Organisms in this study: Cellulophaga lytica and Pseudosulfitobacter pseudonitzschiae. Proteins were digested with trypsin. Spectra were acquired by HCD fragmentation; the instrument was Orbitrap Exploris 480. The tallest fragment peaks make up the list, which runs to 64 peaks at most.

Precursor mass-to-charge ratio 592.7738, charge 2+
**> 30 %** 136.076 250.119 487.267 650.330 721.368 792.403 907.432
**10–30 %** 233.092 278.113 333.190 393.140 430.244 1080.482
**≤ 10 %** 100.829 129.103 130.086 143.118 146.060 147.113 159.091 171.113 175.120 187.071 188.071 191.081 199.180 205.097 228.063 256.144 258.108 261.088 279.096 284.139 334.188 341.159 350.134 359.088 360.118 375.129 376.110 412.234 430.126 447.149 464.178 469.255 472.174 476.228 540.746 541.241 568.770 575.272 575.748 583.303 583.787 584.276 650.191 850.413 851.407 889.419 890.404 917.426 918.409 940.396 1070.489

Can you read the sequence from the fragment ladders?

The precursor's neutral mass is 1183.533 Da, given m/z 592.7738 and charge 2+.

The y series is read from the C-terminus and starts from water plus a proton (19.018):
y1 147.113: +128.095 = K
y2 333.190: +186.077 = W
y3 430.244: +97.054 = P
y4 487.267: +57.023 = G
y5 650.330: +163.063 = Y
y6 721.368: +71.038 = A
y7 792.403: +71.035 = A
y8 907.432: +115.029 = D
y9 1070.489: +163.057 = Y
Subtract the last y ion from the whole peptide (MH+): 114.05 = N

In the b series, reading runs from the N-terminus and begins at a proton (1.007):
b2 278.113: +277.106 = a gap that may be N + Y (this step gives no order)
b3 393.140: +115.027 = D
b4 464.178: +71.038 = A

Answer: the peptide is NYDAAYGPWK, with calculated mass 1183.530 Da.

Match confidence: 99%
Peak annotations:
y1-H2O: 129.10
y1-NH3: 130.09
immonium Y: 136.08
y1: 147.11
immonium W: 159.09
DA internal: 187.07
a2: 250.12
PW-CO internal: 256.14
DAA internal: 258.11
b2-NH3: 261.09
b2: 278.11
YD internal: 279.10
PW internal: 284.14
y2: 333.19
GPW internal: 341.16
YDA internal: 350.13
b3-H2O: 375.13
b3-NH3: 376.11
b3: 393.14
y3-H2O: 412.23
y3: 430.24
b4-NH3: 447.15
b4: 464.18
y4-H2O: 469.26
y4: 487.27
y5: 650.33
y6: 721.37
y7: 792.40
y8-H2O: 889.42
y8-NH3: 890.40
y8: 907.43
y9: 1070.49